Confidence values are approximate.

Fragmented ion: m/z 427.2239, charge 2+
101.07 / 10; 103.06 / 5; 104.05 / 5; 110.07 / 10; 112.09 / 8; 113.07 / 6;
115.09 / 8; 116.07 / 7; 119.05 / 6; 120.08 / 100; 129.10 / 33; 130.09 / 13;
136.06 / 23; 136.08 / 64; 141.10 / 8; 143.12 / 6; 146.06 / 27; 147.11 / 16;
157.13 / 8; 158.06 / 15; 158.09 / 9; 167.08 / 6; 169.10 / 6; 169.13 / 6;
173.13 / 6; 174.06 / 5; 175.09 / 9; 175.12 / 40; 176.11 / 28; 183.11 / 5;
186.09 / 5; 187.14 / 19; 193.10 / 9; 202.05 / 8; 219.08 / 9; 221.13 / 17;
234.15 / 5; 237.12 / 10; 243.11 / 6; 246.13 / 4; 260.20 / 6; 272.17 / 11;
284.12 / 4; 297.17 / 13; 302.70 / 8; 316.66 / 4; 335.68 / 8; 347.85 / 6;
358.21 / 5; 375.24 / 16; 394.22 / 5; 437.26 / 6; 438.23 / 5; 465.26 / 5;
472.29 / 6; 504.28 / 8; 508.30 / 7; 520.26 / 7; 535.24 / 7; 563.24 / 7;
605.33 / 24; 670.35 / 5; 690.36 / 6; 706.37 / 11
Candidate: FTTESLR 0.99
Modified residues: none
Formula: C37H60N10O13
Monoisotopic mass: 852.4341 Da
Bonds covered: 5 of 6
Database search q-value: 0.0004
Source protein: Eukaryotic translation initiation factor 3 subunit H (eif3h, Q7S9Y9)
Taxon: Neurospora crassa
Observed mass: 852.433 Da
Order not fixed by the main ion series: S5-L6
Fragment ions:
| m/z | ion |
|---|---|
| 112.09 | imm(R-NH3) |
| 120.08 | imm(F) |
| 158.09 | y1-NH3 |
| 175.12 | y1 |
| 221.13 | a2 |
| 358.21 | y3-NH3 |
| 375.24 | y3 |
| 504.28 | y4 |
| 605.33 | y5 |
| 706.37 | y6 |

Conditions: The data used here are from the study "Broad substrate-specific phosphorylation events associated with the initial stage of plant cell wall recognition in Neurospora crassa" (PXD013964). The sample analysed here came from Neurospora crassa. The sample: strain: FGSC 2489; genotype: wild type; medium: Vogel's salts, pre-grown on 2% sucrose; treatment: glucomannodextrins; dose: 2 mM; time: 2 minute; extract: IMAC phosphopeptide enrichment. Digested with trypsin. Acquisition was done on Q Exactive.